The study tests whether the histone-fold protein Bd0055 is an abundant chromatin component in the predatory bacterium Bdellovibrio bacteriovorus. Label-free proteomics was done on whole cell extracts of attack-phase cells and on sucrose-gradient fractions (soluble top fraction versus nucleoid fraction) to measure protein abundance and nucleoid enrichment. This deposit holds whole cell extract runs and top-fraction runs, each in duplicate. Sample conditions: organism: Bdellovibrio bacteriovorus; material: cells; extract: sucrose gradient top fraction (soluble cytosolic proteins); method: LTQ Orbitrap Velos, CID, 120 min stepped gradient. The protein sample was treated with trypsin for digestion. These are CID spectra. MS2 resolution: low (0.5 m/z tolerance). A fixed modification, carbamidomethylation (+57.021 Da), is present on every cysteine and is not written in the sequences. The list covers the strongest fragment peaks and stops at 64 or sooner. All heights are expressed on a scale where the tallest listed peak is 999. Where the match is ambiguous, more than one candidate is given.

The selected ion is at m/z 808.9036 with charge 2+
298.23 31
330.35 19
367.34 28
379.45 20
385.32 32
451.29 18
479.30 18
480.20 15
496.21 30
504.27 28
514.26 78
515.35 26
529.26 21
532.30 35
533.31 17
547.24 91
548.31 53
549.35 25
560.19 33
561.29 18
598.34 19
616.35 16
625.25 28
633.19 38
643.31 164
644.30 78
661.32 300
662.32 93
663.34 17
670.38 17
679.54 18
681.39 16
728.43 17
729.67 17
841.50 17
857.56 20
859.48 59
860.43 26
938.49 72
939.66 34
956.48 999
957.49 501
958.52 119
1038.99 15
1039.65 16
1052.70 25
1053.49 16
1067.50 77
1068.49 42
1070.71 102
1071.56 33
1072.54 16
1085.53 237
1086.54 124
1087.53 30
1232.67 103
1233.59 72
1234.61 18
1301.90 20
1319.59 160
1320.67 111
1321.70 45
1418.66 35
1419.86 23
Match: TPVSFEPTPNPATMK
Conf.: 0.99
Other possibilities: none
Modified residues: none; Formula: C72H113N17O23S; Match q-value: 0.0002; Residues whose order the peaks leave open: T1-P2, P7-N10, P11-K15
Annotation: {"956.48": "y9", "957.49": "y9 iso1", "661.32": "y6 or b6", "1085.53": "y10", "643.31": "b6-H2O or y6-H2O", "1319.59": "y12", "1086.54": "y10 iso1", "1320.67": "y12 iso1", "1232.67": "y11", "1070.71": "b10", "547.24": "y5", "514.26": "b5-H2O", "1067.50": "y10-H2O", "1233.59": "y11 iso1", "1418.66": "y13", "532.30": "b5", "1071.56": "b10 iso1", "385.32": "b4", "298.23": "b3", "367.34": "b4-H2O", "504.27": "a5", "515.35": "b5-H2O iso1", "1419.86": "y13 iso1", "529.26": "y5-H2O"}